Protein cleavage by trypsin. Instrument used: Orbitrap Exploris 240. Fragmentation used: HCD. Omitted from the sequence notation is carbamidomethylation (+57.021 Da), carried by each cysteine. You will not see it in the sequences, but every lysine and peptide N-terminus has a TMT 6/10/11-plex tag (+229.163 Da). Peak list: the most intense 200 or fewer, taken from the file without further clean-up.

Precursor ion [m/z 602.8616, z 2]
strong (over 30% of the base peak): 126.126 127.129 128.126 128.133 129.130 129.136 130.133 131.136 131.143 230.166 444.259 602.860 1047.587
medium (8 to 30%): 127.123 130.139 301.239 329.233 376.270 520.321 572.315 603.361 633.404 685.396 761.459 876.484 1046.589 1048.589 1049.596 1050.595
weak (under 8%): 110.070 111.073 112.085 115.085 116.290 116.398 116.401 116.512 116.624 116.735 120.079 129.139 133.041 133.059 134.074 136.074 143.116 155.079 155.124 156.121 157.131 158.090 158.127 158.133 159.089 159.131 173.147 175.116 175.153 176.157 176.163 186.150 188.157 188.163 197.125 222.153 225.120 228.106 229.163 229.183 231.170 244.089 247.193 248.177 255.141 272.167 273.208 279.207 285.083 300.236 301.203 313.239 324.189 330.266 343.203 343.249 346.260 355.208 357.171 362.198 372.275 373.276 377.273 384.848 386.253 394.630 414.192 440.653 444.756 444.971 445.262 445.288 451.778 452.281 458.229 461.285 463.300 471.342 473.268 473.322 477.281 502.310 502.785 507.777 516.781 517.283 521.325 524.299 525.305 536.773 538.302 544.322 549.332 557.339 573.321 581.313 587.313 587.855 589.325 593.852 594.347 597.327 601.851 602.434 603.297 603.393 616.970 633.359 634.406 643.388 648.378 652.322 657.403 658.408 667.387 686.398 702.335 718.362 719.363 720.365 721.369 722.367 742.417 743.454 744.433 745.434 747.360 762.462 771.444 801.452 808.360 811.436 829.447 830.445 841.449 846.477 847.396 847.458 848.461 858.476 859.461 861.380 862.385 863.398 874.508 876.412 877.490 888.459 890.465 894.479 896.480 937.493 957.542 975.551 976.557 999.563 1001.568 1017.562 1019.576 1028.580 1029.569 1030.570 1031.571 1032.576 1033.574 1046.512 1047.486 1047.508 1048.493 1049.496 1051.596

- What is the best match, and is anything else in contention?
  VDQLGSK (prob. 99%)

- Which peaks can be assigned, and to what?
  reporter at 126.13, reporter at 127.12, reporter at 127.13, reporter at 128.13, reporter at 128.13, reporter at 129.13, reporter at 129.14, reporter at 129.14, reporter at 130.13, reporter at 130.14, reporter at 131.14, reporter at 131.14, whole tag at 230.17, whole tag isotope at 231.17, int DQ at 244.09, a1 at 301.24, b1 at 329.23, int DQL at 357.17, y1 at 376.27, y1 isotope at 377.27, int DQLG at 414.19, b2 at 444.26, b2 isotope at 445.26, y2-H2O at 445.29, y2 at 463.30, y3-H2O at 502.31, y3 at 520.32, y3 isotope at 521.33, a3 at 544.32, b3 at 572.32, b3 isotope at 573.32, precursor-H2O++ at 593.85, precursor-NH3++ at 594.35, precursor++ at 602.86, precursor++ isotope at 603.36, y4 at 633.40, y4 isotope at 634.41, a4 at 657.40, a4 isotope at 658.41, b4-H2O at 667.39, b4 at 685.40, b4 isotope at 686.40, b5 at 742.42, y5-H2O at 743.45, y5-NH3 at 744.43, y5-NH3 isotope at 745.43, y5 at 761.46, y5 isotope at 762.46, a6 at 801.45, b6-H2O at 811.44, b6 at 829.45, b6 isotope at 830.45, y6-H2O at 858.48, y6-NH3 at 859.46, y6 at 876.48, y6 isotope at 877.49